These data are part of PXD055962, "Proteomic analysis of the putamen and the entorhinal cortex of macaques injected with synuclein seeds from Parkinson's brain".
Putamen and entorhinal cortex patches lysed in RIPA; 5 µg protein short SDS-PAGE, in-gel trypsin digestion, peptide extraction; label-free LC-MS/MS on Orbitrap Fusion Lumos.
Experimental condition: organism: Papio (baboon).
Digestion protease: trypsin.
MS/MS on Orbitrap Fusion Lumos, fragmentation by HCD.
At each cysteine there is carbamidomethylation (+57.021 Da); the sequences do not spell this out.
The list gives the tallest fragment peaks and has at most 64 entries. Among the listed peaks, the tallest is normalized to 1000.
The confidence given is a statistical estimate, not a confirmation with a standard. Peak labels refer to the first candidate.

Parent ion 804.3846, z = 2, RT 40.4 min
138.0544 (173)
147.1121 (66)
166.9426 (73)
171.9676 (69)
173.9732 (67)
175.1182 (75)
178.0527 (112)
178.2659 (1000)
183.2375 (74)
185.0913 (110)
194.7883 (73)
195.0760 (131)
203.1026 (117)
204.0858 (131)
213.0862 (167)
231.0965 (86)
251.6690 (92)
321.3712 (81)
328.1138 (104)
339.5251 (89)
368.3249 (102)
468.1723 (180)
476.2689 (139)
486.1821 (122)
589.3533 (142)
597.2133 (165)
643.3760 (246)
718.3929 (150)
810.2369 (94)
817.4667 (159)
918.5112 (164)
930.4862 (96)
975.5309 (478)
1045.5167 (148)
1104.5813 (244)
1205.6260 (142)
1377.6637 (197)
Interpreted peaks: 147.11 y1 +K | 476.27 y4 +ETV | 589.35 y5 +I | 718.39 y6 +E | 817.47 y7 +V | 918.51 y8 +T | 975.53 y9 +G | 1104.58 y10 +E | 1205.63 y11 +T | 1377.66 y13 +DG | 231.10 b2 +ET | 213.09 b2-H2O | 328.11 b3-H2O | 486.18 b5-H2O | 203.10 a2
Call: ETDGTEGTVEIETVK, 0.99
Modifications: none | Calculated mass: 1606.7574 Da | Precursor error: -1.7 ppm | Intensity explained: 42% | Cleavages seen: 10 of 14 | Order not fixed by the main ion series: E1-T2, D3-G4, E12-V14